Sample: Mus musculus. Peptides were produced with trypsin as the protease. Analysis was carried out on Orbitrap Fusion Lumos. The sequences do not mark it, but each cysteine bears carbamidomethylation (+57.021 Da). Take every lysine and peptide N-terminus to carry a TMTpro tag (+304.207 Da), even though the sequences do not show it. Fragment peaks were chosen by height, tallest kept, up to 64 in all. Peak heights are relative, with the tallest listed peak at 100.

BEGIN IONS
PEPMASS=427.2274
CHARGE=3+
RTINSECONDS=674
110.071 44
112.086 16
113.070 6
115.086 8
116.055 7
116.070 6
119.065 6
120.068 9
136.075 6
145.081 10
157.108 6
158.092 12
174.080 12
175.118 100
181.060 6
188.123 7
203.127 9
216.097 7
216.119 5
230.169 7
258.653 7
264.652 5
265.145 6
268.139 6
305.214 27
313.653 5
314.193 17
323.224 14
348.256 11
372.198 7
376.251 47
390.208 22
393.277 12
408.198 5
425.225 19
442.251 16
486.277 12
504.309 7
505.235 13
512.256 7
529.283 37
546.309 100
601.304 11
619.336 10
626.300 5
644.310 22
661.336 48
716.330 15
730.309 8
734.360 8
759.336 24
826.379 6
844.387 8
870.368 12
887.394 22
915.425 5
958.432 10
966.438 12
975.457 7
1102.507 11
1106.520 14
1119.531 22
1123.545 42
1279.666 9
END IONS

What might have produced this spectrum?
AQDDSQRR (0.99)

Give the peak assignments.
112.086 imm. R-NH3, 157.108 y1-H2O, 158.092 y1-NH3, 175.118 y1, 216.097 internal-SQ, 264.652 y4-H2O(2+), 265.145 y4-NH3(2+), 305.214 intact tag, 314.193 y2-NH3, 348.256 a1, 372.198 internal-SQR, 376.251 b1, 442.251 y3-NH3, 504.309 b2, 529.283 y4-NH3, 546.309 y4, 619.336 b3, 644.310 y5-NH3, 661.336 y5, 734.360 b4, 759.336 y6-NH3, 887.394 y7-NH3, 1279.666 prec

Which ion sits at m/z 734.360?
m/z 734.360 is due to b4, that is, the first 4 residues (AQDD), charge 1+.